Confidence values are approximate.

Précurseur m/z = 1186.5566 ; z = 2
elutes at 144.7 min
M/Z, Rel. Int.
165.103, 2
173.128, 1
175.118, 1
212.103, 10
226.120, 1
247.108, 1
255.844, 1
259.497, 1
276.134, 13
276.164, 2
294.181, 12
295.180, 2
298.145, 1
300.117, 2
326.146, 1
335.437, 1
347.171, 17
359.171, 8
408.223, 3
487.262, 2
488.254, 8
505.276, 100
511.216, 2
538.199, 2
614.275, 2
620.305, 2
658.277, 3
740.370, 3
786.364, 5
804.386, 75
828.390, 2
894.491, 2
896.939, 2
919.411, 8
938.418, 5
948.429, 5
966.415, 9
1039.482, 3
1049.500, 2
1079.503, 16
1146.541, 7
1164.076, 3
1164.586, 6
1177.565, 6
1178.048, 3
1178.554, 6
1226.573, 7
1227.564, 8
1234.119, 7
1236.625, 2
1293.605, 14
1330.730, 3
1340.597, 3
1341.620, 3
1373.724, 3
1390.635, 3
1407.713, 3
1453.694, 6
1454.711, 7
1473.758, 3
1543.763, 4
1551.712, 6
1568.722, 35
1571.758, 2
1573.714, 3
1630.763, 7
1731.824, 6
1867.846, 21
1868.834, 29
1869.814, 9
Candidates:
* FQAMYTSHLFNLDPSDPNFK: 0.99
Chemical formula: C109H154N26O32S
Monoisotopic mass: 2371.0943 Da
Precursor mass error: +1.8 ppm
Share of listed intensity explained: 80%
Bonds covered: 15 of 19
Protein: ESF1 homolog (ESF1, Q9H501)
Residues: 762-781
Taxon: Homo sapiens
Observed mass: 2371.099 Da
Peak labels: {"y2": 294.181, "y3": 408.223, "y4": 505.276, "y5": 620.305, "y7": 804.386, "y8": 919.411, "y10": 1146.541, "y11": 1293.605, "y13": 1543.763, "y14": 1630.763, "y15": 1731.824, "b2": 276.134, "b3": 347.171, "b8": 966.415, "b9": 1079.503, "b10": 1226.573, "b11": 1340.597, "b12": 1453.694, "b13": 1568.722, "b16": 1867.846, "y4-NH3": 488.254, "b13-NH3": 1551.712, "a8": 938.418, "precursor-H2O^2": 1177.565, "precursor-NH3^2": 1178.048, "int PN": 212.103, "int DPS": 300.117, "int TSH": 326.146, "int PNF": 359.171, "int PSDPN": 511.216, "precursor-NH3^2+i": 1178.554, "b16+i": 1868.834}

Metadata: organism=Homo sapiens. Recorded for this sample: strain: LoVo. The sample was digested using trypsin. Fragmented using HCD.